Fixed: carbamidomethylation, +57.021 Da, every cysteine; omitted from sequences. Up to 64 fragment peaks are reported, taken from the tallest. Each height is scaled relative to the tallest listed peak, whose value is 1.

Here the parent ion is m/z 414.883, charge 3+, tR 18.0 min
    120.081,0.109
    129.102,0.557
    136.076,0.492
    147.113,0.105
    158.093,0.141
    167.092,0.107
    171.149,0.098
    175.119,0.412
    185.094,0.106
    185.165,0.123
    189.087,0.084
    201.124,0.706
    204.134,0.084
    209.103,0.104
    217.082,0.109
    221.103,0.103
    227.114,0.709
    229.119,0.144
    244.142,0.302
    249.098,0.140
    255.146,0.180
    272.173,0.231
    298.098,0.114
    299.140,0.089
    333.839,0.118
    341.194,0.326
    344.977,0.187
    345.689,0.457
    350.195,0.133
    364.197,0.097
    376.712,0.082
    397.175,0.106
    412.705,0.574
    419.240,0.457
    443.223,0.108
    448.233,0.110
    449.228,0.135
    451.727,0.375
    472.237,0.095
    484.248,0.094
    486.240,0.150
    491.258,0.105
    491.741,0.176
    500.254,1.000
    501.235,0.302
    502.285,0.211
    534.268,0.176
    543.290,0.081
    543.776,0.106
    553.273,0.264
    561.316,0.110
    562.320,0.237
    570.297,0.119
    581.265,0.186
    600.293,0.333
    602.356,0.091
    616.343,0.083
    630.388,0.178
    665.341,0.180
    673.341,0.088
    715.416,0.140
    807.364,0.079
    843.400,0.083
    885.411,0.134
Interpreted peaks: 175.119 -> y_1 | 272.173 -> y_2 | 419.240 -> y_3 | 534.268 -> y_4 | 345.689 -> y_5^2 | 451.727 -> y_7^2 | 500.254 -> y_8^2 | 333.839 -> y_8^3 | 244.142 -> b_2 | 341.194 -> b_3 | 553.273 -> b_5 | 412.705 -> b_7^2 | 486.240 -> b_8^2 | 158.093 -> y_1-17 | 255.146 -> y_2-17 | 673.341 -> y_5-17 | 491.741 -> y_8-17^2 | 227.114 -> b_2-17 | 581.265 -> PPDRD internal | 120.081 -> imm(F)
Candidate: SRPPDRDFPR
Est. probability: 0.99
Runners-up: none close
PTMs: none
Calculated mass: 1241.6265 Da
Bond coverage: 7 of 9
Protein: Serine hydrolase BPHL (Bphl, Q8R164)
Position in protein: 102-111
Protein's organism: Mus musculus
Precursor neutral mass: 1241.627 Da

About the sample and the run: Derived from Mus musculus. The sample: material: liver; extract: carbamyl-lysine peptide immunoenrichment. Digestion of the proteins employed trypsin. Precursors were fragmented using HCD; instrument: Orbitrap Fusion Lumos.